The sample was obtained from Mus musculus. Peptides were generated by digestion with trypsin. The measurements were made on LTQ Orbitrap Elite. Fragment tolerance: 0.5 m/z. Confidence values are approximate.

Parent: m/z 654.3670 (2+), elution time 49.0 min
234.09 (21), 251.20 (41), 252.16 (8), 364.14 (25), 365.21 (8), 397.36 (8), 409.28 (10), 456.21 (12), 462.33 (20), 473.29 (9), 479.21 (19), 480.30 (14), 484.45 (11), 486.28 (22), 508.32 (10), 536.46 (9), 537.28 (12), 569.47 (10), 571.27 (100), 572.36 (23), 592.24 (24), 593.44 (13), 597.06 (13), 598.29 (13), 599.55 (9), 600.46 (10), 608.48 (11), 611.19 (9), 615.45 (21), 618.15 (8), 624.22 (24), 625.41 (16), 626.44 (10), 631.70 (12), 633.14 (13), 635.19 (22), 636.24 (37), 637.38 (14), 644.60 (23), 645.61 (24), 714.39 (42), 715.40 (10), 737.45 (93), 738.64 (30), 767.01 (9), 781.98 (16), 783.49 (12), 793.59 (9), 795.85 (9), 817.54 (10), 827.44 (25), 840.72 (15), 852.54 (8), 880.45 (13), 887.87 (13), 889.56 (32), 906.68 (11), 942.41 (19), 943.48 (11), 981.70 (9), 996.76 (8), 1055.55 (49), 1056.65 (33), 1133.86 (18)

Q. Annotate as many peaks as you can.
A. 624.22 y_6, 737.45 y_7 +L, 852.54 y_8 +D, 981.70 y_9 +E, 456.21 b_4, 571.27 b_5 +D, 479.21 y_4-NH3, 645.61 parent-H2O++, 572.36 b_5 13C, 738.64 y_7 13C

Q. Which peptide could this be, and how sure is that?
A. GRLEDLGAALHR (90%)

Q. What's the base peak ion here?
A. The m/z 571.27 peak is b_5, meaning the first 5 residues (GRLED), charge 1+.

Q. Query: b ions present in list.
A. b4 and b5.